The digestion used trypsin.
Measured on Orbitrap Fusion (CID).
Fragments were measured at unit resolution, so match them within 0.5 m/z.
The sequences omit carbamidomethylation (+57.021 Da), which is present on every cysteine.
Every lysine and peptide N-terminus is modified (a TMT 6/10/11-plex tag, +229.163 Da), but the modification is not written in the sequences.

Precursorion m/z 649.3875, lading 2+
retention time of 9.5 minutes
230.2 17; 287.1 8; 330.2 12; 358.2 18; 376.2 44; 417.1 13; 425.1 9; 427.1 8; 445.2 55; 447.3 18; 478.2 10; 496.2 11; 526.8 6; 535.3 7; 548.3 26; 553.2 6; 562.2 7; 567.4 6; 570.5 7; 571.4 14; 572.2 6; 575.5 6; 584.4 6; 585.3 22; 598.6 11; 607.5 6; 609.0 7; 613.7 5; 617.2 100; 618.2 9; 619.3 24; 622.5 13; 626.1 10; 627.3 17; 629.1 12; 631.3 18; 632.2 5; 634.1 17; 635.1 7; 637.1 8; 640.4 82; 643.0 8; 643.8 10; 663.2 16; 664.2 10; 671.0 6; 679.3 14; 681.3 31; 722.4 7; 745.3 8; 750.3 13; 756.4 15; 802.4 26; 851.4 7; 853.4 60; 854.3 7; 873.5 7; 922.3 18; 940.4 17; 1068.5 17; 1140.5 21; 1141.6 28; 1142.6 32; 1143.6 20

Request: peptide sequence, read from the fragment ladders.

Precursor record: m/z 649.3875 | charge 2+ | neutral mass 1296.760 Da.

Here is the y series, read from the C-terminus and starting from water plus a proton (19.018):
y1 376.2: +357.2 = K(+229.16)
y2 447.3: +71.1 = A
y3 548.3: +101.0 = T
y4 619.3: +71.0 = A
y5 756.4: +137.1 = H
y6 853.4: +97.0 = P
y7 940.4: +87.0 = S
Spacing between the final y ion and MH+: 357.4 = possibly Q, or A + G, after taking off the terminal +229.16 (order not shown)

b ions read from the N-terminal end; the starting point is a proton (1.007):
b1 287.1: +286.1 = G with the terminal +229.16
b2 358.2: +71.1 = A
b3 445.2: +87.0 = S
b5 679.3: +234.1 = possibly A + Y, or F + S, or H + P, or M(+15.99) + S (order not shown)
b6 750.3: +71.0 = A
b7 851.4: +101.1 = T
b8 922.3: +70.9 = A
From: last b ion; to: whole peptide (MH+ - H2O); difference: 357.5 = K(+229.16)

The matching peptide is GASPHATAK; 1296.756 Da is its calculated mass.

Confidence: confident
Ions assigned:
m/z 287.1: b1
m/z 330.2: a2
m/z 358.2: b2
m/z 376.2: y1
m/z 417.1: a3
m/z 445.2: b3
m/z 447.3: y2
m/z 548.3: y3
m/z 619.3: y4
m/z 640.4: precursor-18(2+)
m/z 679.3: b5
m/z 722.4: a6
m/z 750.3: b6
m/z 756.4: y5
m/z 851.4: b7
m/z 853.4: y6
m/z 854.3: y6 13C
m/z 922.3: b8
m/z 940.4: y7